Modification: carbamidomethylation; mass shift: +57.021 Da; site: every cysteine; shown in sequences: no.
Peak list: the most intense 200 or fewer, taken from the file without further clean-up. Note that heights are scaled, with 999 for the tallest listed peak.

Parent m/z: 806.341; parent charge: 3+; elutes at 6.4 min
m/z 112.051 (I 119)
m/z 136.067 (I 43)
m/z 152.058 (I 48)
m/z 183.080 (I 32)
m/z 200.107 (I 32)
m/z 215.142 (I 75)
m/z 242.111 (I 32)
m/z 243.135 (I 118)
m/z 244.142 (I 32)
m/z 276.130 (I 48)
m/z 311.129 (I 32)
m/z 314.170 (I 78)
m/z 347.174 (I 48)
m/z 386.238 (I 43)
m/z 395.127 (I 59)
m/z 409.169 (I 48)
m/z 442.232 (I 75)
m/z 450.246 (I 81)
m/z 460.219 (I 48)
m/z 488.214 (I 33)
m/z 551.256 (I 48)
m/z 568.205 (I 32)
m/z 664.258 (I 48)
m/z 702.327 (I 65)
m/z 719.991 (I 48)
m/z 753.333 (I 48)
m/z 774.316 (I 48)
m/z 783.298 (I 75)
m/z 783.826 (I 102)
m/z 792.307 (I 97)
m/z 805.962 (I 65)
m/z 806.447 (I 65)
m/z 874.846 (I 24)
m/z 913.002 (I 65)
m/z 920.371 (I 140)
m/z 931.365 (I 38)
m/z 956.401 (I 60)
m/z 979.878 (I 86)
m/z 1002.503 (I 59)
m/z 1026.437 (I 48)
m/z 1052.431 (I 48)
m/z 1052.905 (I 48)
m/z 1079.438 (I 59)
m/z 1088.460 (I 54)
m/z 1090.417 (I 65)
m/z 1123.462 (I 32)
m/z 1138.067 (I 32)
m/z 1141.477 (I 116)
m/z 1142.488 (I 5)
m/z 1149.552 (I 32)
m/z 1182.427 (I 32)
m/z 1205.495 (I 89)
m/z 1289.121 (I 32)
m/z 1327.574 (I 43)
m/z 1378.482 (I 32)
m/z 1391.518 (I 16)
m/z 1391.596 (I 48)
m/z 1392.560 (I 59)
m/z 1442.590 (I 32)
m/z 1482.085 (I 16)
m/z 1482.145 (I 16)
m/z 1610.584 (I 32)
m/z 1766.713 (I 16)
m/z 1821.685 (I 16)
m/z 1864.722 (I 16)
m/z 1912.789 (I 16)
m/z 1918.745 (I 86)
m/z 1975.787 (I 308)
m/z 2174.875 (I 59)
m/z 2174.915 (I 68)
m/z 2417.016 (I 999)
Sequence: LEAQGGNGGNQWDDGTDHDGVM[Oxidation]K, probability 90%
Modifications: oxidation on M22; Explained intensity: 52%; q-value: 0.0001; From protein: Jacalin-related lectin 5 (JAL5, Q9ZU23); Precursor neutral mass: 2416.001 Da; Stretches of unproven order: L1-E2, N7-W12, G15-D17, H18-D19, G20-K23
Assigned peaks: 450.246 = y4, 702.327 = y6, 488.214 = y9^2+, 1205.495 = y11, 931.365 = y17^2+, 1918.745 = y18, 1975.787 = y19, 1052.431 = y20^2+, 2174.875 = y21, 243.135 = b2, 314.170 = b3, 442.232 = b4, 1327.574 = b13, 1442.590 = b14, 386.238 = y4-64, 1141.477 = y11-64, 979.878 = y19-17^2+, 1079.438 = y21-17^2+, 215.142 = a2, 2417.016 = parent, 1142.488 = y11-64 M+1

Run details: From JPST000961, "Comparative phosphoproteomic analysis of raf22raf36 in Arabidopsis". Sample from Arabidopsis thaliana. For digestion, trypsin was used. Mass spectrometer: TripleTOF 5600.